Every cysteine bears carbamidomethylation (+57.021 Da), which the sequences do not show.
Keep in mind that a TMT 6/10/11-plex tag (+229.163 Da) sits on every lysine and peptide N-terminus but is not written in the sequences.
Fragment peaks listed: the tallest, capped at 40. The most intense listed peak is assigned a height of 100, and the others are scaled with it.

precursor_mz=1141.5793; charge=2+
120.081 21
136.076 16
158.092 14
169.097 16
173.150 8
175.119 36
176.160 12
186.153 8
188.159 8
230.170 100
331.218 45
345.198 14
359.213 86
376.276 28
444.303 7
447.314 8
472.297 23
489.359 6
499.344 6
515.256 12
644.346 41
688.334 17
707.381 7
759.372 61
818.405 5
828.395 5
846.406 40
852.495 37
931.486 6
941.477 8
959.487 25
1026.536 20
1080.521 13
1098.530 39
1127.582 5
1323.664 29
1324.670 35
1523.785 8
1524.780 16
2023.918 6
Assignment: ELGDDSLPAEGYVGFSLGAR
Confidence in the match: 0.99
Formula: C98[13C]4H157N24[15N]O34 | Error: +0.5 ppm | Explained intensity: 73% | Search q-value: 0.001 | Protein: Ankyrin-3 (Ank3, G5E8K5) | Precursor neutral mass: 2281.144 Da
Annotated peaks: {"y1": 175.119, "y7": 707.381, "y10": 1026.536, "y13": 1323.664, "y15": 1523.785, "b1": 359.213, "b2": 472.297, "b4": 644.346, "b5": 759.372, "b6": 846.406, "b7": 959.487, "b9": 1127.582, "y1-NH3": 158.092, "b6-H2O": 828.395, "b7-H2O": 941.477, "a1": 331.218, "a2": 444.303, "a6": 818.405, "internal-PA": 169.097, "imm F": 120.081, "imm Y": 136.076, "tag ion": 230.170, "y13 M+1": 1324.670}

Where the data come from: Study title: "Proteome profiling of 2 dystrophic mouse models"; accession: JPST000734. The sample analysed here came from Mus musculus. The proteins underwent trypsin digestion. Fragment spectra were generated by HCD and measured on Q Exactive.